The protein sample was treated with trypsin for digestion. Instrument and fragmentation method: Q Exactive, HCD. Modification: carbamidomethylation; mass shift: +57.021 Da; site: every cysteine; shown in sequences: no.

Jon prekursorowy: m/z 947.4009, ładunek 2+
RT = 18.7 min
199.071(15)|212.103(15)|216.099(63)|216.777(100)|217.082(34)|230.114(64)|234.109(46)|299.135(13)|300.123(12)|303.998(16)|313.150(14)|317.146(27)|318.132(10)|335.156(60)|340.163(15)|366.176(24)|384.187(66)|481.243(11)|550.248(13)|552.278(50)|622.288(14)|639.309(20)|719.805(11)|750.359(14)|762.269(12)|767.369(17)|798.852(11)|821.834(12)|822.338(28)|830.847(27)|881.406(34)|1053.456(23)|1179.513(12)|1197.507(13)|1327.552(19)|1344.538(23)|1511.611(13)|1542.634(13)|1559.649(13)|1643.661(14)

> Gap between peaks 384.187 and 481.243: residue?
Taking the difference yields 97.056, in agreement with proline (P), residue mass 97.053.

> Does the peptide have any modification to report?
Yes. Reportable: oxidation on M15.

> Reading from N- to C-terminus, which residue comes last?
That is serine (S).

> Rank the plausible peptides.
  APNTPASGANGDGSM(ox)SQTQS (prob. 0.99)

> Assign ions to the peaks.
y2 (234.109) | y3 (335.156) | y5 (550.248) | b4 (384.187) | b5 (481.243) | b6 (552.278) | b7 (639.309) | b9 (767.369) | b10 (881.406) | b12 (1053.456) | b14 (1197.507) | b15 (1344.538) | b17 (1559.649) | y2-H2O (216.099) | y2-NH3 (217.082) | y3-H2O (317.146) | y3-NH3 (318.132) | b4-H2O (366.176) | b7-NH3 (622.288) | b14-H2O (1179.513) | b17-NH3 (1542.634) | b18-NH3 (1643.661) | internal PN (212.103) | internal QT (230.114) | internal PNT (313.150)

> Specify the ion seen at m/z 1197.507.
Ion: b14. m/z: 1197.507. Corresponds to the first 14 residues (APNTPASGANGDGS), charge 1+.

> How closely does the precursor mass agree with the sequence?
The theoretical value, m/z 947.3976, yields a relative error of +3.5 ppm.